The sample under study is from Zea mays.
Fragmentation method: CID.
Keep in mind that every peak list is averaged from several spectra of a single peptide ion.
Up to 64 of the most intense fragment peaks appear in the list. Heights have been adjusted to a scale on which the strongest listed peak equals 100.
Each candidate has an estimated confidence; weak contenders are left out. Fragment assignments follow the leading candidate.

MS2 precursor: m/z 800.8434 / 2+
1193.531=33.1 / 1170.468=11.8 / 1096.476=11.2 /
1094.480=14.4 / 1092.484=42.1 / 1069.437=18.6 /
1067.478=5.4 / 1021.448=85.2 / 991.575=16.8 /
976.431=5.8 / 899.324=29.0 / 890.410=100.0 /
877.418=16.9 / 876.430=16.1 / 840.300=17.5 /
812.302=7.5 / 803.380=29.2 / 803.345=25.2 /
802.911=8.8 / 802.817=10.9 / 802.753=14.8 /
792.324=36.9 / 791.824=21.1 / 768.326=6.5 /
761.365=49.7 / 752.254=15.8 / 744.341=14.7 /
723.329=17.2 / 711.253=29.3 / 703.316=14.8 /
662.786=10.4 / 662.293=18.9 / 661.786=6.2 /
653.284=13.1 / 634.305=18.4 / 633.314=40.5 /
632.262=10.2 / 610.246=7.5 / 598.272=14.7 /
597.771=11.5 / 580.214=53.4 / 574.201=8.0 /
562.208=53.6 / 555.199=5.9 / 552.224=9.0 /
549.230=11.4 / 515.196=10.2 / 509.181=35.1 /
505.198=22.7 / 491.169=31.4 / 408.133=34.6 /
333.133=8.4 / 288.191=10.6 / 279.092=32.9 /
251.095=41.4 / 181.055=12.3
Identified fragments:
288.191: y2
633.314: y5
761.365: y6
890.410: y7
1021.448: y8
1092.484: y9
1193.531: y10
661.786: y11++
279.092: b2
408.133: b3
509.181: b4
580.214: b5
711.253: b6
840.300: b7
744.341: y6-NH3
653.284: y11-NH3++
491.169: b4-H2O
562.208: b5-H2O
251.095: a2
552.224: a5
812.302: a7
791.824: prec-H2O++
792.324: prec-NH3++
Putative peptide: DYETAMEQSEELR [secure]
Modified residues: none
Bonds covered: 8 of 12